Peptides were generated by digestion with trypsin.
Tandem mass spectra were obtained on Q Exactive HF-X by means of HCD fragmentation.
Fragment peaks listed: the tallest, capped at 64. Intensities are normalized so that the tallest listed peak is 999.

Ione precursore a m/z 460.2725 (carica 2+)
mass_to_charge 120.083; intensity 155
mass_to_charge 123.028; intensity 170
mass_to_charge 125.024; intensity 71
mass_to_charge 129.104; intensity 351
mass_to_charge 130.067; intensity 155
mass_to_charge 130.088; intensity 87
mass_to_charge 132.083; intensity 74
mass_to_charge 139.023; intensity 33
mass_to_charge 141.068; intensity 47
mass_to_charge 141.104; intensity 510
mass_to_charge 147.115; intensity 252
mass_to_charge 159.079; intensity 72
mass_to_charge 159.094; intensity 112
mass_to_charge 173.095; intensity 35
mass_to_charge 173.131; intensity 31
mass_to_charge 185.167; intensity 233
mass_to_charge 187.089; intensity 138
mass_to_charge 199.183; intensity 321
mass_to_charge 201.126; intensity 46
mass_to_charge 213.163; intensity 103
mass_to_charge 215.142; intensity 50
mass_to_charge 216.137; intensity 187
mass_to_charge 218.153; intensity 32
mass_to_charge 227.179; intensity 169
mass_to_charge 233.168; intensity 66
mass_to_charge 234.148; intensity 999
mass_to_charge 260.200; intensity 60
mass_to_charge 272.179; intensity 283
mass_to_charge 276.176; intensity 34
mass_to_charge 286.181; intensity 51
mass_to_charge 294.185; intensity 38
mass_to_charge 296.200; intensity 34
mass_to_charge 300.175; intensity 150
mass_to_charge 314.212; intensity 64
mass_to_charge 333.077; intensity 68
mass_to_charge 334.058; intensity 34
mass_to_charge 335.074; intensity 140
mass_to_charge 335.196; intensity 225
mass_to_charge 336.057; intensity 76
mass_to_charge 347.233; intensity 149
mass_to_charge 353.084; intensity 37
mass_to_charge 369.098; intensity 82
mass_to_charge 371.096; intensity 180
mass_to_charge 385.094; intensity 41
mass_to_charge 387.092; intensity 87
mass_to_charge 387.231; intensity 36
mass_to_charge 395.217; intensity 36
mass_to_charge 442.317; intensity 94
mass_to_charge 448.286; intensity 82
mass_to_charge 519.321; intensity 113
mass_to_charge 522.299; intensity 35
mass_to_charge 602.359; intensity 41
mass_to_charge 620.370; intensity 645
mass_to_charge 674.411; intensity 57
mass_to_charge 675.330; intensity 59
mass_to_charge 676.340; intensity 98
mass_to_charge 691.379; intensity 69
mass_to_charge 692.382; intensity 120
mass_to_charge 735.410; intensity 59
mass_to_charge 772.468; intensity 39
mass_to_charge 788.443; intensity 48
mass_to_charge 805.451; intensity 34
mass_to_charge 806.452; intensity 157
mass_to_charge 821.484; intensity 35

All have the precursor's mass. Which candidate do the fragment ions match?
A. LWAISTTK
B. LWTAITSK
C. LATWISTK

B = LWTAITSK. Matched ions (b and y): 4 for A, 7 for B and 5 for C.

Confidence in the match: very strong
Fragment ions: y1-H2O at 129.104, y1-NH3 at 130.088, y1 at 147.115, imm(W) at 159.094, int TA at 173.095, int IT at 215.142, y2-H2O at 216.137, y2 at 234.148, a2 at 272.179, int TAI at 286.181, b2 at 300.175, y3 at 335.196, int TAIT at 387.231, y7-NH3 2+ at 395.217, y4 at 448.286, y5 at 519.321, y6-H2O at 602.359, y6 at 620.370, y7-H2O at 788.443, y7 at 806.452